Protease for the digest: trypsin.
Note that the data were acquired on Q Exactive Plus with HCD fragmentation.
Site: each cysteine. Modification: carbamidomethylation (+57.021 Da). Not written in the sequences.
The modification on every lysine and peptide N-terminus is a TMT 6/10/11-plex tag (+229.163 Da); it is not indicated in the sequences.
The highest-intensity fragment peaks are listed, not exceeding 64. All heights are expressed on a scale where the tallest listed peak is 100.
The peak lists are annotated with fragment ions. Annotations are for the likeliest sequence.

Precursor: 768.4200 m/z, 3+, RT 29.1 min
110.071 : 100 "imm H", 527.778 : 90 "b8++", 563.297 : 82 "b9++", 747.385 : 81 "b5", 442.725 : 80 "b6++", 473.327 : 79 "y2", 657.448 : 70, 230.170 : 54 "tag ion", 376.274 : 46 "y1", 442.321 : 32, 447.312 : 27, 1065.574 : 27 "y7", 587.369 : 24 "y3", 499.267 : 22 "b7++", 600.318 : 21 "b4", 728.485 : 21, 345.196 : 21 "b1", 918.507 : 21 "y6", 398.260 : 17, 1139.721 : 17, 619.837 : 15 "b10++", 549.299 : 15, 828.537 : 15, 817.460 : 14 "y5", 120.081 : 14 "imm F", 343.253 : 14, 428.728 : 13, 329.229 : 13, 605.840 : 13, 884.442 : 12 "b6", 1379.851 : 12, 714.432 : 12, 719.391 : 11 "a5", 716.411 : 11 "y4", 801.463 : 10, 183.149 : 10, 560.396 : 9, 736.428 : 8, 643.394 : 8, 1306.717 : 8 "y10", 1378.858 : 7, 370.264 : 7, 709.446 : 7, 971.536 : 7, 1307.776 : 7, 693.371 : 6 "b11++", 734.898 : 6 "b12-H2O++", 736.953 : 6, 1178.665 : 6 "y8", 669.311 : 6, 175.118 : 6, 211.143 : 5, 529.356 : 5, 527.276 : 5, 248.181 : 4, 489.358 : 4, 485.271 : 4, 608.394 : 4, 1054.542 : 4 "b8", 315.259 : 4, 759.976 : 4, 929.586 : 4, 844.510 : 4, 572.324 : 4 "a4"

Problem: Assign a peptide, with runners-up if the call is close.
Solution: DPSAFHLGAIFTTENPK, probability 99%

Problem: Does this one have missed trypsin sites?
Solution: No missed cleavages.

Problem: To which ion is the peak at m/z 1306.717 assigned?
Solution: m/z 1306.717 represents y10, namely the last 10 residues (GAIFTTENPK), charge 1+.

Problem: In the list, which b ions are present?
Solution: b1, b4, b5, b6, b7, b8, b9, b10 and b11.

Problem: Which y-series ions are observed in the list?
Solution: y1, y2, y3, y4, y5, y6, y7, y8 and y10.